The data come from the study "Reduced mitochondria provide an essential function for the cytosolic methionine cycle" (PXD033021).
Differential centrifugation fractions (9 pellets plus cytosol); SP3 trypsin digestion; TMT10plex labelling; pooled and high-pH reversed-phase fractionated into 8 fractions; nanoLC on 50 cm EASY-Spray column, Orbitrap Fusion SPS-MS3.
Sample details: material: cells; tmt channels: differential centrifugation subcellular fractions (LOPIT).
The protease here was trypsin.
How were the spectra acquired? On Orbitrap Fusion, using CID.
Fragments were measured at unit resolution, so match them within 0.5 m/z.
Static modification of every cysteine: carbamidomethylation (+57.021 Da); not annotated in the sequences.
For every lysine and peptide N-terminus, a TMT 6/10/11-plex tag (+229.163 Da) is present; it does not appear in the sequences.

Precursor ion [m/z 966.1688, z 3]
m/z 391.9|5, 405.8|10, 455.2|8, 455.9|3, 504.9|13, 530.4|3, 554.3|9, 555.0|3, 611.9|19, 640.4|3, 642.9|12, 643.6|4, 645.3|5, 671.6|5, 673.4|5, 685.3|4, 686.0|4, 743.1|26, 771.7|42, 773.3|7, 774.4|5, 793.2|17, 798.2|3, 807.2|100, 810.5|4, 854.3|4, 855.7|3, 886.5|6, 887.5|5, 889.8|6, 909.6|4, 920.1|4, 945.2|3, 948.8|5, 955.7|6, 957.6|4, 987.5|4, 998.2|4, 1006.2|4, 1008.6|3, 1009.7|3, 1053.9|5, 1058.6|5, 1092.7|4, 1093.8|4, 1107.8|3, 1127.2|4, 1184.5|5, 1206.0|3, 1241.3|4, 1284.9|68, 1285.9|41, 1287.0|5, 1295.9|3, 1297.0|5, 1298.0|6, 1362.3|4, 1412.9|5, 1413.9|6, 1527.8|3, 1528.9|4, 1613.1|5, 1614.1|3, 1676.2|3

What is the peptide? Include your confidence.
IENSHVVVDFDGAPEATIQDLLER
Probability: 99%
Other contenders: none

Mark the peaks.
y4 (530.4); y5 (645.3); y7 (886.5); y8 (987.5); y9 (1058.6); y11 (1284.9); y11^2 (642.9); y13 (1412.9); y14 (1527.8); y17^2 (945.2); b4 (673.4); b5 (810.5); b5^2 (405.8); b6 (909.6); b7 (1008.6); b7^2 (504.9); b8 (1107.8); b8^2 (554.3); b9^2 (611.9); b11^2 (743.1); b12^2 (771.7); b13 (1613.1); b13^2 (807.2); b14^2 (855.7); b15^2 (920.1); b16^2 (955.7); b17^2 (1006.2); y11 M+1 (1285.9); y13 M+1 (1413.9); b13 M+1 (1614.1)

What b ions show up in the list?
b4, b5, b6, b7, b8, b9, b11, b12, b13, b14, b15, b16 and b17.

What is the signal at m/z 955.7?
The ion b16^2 gives the peak at m/z 955.7; it corresponds to the first 16 residues (IENSHVVVDFDGAPEA), charge 2+.

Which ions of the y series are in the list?
y4, y5, y7, y8, y9, y11, y13, y14 and y17.

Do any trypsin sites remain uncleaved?
None present.